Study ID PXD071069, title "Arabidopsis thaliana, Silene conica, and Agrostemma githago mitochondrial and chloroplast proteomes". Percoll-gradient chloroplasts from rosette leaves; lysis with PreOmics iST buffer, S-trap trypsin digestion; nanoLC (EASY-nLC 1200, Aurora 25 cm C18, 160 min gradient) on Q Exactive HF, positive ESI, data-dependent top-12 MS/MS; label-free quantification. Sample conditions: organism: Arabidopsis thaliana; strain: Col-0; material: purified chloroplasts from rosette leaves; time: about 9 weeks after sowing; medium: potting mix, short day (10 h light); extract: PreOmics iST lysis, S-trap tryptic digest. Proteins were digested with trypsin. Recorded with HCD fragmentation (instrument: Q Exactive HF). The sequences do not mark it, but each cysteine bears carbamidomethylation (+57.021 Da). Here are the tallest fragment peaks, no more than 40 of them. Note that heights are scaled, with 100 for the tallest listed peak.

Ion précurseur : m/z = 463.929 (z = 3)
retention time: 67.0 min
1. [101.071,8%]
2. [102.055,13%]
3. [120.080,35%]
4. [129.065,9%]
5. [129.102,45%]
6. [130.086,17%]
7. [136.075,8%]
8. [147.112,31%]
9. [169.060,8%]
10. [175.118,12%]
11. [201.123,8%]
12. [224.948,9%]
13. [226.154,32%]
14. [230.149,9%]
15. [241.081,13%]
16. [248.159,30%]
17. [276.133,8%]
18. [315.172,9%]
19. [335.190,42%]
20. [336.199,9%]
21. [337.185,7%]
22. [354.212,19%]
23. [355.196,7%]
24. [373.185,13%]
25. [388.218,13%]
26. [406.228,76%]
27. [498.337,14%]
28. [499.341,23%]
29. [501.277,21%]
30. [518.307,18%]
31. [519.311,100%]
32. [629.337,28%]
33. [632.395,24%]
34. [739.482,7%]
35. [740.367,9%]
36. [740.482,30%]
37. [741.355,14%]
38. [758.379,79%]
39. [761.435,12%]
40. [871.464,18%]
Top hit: KPQFQEIIASTK
Match probability: 99%
Molecular formula: C63H104N16O19 | Calculated mass: 1388.7664 Da | Cleavages seen: 10 of 11 | Protein: ATP synthase subunit alpha, chloroplastic (atpA, P56757) | Residues: 469-480 | Neutral mass: 1388.765 Da | Peptide ends: one end was not made by the enzyme
Assigned peaks: imm Q 101.071, imm E 102.055, imm F 120.080, y(1)-H2O 129.102, y(1)-NH3 130.086, y(1) 147.112, b(2) 226.154, y(2)-H2O 230.149, y(2) 248.159, QF internal 276.133, b(5)^2+ 315.172, y(3) 335.190, b(3)-H2O 336.199, b(3)-NH3 337.185, b(3) 354.212, PQF internal 373.185, y(4)-H2O 388.218, y(4) 406.228, b(4) 501.277, y(5) 519.311, b(5) 629.337, y(6) 632.395, b(6)-H2O 740.367, b(6)-NH3 741.355, b(6) 758.379, y(7) 761.435, b(7) 871.464